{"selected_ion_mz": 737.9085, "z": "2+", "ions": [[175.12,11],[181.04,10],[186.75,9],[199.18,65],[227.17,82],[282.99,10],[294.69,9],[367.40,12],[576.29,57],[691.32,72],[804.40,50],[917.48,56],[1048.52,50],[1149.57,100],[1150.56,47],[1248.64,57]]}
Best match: LLVTMLIDQLCGR, probability 0.99
Modified residues: none
Calculated mass: 1473.8047 Da
Share of listed intensity explained: 86%
Cleavages seen: 8 of 12
From protein: Acetyl-CoA carboxylase 1 (ACACA, Q13085)
Location: 1039-1051
Measured neutral mass: 1473.802 Da
Specificity: one end was not made by the enzyme
Order not fixed by the main ion series: Q9-G12
Marked peaks:
- 175.12: y1
- 576.29: y5
- 691.32: y6
- 804.40: y7
- 917.48: y8
- 1048.52: y9
- 1149.57: y10
- 1248.64: y11
- 227.17: b2
- 199.18: a2

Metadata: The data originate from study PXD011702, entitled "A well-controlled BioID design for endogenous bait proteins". In terms of species, the sample is from Homo sapiens. Sample conditions: strain: HCT116; material: cells; treatment: doxorubicin and biotin; dose: doxorubicin 1 µM; biotin 50 µM; time: 24 h; medium: McCoy's 5A with dialyzed FBS; extract: streptavidin enrichment of biotinylated proteins. Digestion protease: trypsin. Mass spectrometer: Q Exactive. Charge deconvolution was applied to those fragments whose charge was readable.